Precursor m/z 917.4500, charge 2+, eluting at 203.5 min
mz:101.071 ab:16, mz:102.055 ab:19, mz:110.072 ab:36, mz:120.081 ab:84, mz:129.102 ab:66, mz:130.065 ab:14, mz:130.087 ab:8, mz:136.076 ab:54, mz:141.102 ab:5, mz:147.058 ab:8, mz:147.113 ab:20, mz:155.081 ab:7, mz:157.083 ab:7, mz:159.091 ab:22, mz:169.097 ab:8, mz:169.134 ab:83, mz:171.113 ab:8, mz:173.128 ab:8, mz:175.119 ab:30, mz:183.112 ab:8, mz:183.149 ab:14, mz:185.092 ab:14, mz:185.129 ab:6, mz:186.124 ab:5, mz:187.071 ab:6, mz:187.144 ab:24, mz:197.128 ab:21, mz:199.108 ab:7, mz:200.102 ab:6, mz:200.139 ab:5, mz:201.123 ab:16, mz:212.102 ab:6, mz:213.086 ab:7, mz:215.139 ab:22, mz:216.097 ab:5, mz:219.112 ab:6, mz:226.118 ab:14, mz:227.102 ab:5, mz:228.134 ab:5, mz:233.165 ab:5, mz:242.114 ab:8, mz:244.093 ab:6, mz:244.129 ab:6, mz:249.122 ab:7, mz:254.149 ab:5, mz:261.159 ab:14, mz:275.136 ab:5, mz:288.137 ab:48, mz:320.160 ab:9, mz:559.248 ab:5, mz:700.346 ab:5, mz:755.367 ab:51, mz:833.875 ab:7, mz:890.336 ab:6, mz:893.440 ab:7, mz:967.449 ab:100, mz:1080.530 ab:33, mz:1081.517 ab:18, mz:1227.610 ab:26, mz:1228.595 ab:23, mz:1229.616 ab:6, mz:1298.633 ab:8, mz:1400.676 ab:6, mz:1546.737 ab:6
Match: (carb)-LMFTAFLPDSTGSFTR
Estimated confidence: 0.99
Chemical formula: C83H124N20O25S; Monoisotopic mass: 1832.8767 Da; Mass error: +4.8 ppm; Matched intensity: 46%; Organism: Homo sapiens; Order taken from the database: L1-M2, P8-D9, S10-T15
Annotation:
y1 +R: 175.119
y7: 755.367
y9 +PD: 967.449
y10 +L: 1080.530
y11 +F: 1227.610
y12 +A: 1298.633
y13^2+ +T: 700.346
y14 +F: 1546.737
b2 +(carb)-LM: 288.137
a1: 129.102
int. PD-CO: 185.092
int. PD: 213.086
int. AF: 219.112
int. FL-CO: 233.165
int. FT: 249.122
int. FL: 261.159
int. FTA: 320.160
F immonium: 120.081

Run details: The biological material was derived from Homo sapiens. Sample conditions: material: peripheral blood mononuclear cells; treatment: inflammatory stimulation; extract: cytoplasmic protein fraction; method: Q Exactive, shotgun LC-MS/MS. Digestion enzyme: trypsin. Fragment ions were generated by HCD.